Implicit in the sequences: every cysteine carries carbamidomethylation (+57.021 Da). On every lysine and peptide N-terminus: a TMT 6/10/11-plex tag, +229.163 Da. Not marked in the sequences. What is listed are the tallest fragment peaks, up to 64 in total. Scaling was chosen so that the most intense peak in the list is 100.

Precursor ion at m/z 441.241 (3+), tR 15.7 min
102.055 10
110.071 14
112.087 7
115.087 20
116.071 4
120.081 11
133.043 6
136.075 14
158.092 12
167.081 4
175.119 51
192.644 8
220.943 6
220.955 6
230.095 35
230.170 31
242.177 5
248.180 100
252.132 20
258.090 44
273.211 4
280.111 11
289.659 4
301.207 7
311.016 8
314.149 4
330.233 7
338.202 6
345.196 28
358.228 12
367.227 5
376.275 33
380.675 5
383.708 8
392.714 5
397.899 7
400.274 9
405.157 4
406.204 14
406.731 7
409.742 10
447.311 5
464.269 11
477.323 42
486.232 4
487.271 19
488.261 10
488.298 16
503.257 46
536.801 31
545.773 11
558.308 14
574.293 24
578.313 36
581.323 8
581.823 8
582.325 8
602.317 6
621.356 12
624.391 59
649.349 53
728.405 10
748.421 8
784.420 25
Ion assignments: 175.119 y1, 406.204 y4, 503.257 y5, 252.132 y5 2+, 574.293 y6, 301.207 b1, 464.269 b2, 578.313 b3, 649.349 b4, 748.421 b5, 158.092 y1-NH3, 486.232 y5-NH3, 273.211 a1, 621.356 a4, 112.087 immonium R-NH3, 136.075 immonium Y, 230.170 intact tag
Best candidate: AYNAVAPSSGR (very high, 99%)
Calculated monoisotopic mass: 1320.6989 Da
Explained intensity: 33%
Bond coverage: 8 of 10
Protein match: Transcription termination factor Rho (rho, A0A6P1ZIF2)
Residues: 287-297
Neutral mass: 1320.701 Da

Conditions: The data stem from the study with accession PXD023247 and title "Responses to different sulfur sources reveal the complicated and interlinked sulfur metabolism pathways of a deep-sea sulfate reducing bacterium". Species sampled: Oceanidesulfovibrio marinus. Experimental condition: run type: fraction series; strain: CS1; material: cells. Proteins were cut into peptides with trypsin. Spectra were recorded on Q Exactive Plus using HCD fragmentation.